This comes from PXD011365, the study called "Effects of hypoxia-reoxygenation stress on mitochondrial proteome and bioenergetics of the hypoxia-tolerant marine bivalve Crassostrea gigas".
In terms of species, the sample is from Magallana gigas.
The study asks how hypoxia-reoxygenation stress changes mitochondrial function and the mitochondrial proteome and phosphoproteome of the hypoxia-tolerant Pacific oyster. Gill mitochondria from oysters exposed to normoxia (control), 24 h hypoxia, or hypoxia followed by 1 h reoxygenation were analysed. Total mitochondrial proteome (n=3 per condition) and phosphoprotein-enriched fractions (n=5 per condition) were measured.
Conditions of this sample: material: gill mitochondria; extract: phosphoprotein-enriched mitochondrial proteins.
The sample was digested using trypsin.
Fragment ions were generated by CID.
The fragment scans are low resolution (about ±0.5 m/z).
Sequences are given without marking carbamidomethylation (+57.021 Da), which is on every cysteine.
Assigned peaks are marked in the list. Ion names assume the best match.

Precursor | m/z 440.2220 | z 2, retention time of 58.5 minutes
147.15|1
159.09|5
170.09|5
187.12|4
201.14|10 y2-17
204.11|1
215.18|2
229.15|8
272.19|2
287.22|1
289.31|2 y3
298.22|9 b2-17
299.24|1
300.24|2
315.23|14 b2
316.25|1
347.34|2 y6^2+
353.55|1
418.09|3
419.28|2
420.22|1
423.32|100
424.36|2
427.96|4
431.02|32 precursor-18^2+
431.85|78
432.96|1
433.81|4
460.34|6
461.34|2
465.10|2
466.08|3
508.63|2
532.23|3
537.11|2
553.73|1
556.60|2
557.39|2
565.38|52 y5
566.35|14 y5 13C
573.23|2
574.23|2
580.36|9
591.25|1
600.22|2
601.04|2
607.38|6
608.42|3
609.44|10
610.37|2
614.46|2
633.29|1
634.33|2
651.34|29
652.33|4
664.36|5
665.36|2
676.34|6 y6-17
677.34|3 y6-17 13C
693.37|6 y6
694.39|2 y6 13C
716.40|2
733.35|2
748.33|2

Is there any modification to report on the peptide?
No, none.

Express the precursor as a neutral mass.
It comes to 878.429 Da, via (m/z − 1.00728) × 2.

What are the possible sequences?
WQFEAAK [98%]

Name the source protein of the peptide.
Nucleosome assembly protein 1-like 4 (CGI_10003086, K1QKW8), residues 115 to 121; it is shared, with other genes numbering 2.

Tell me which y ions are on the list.
y3, y5 and y6.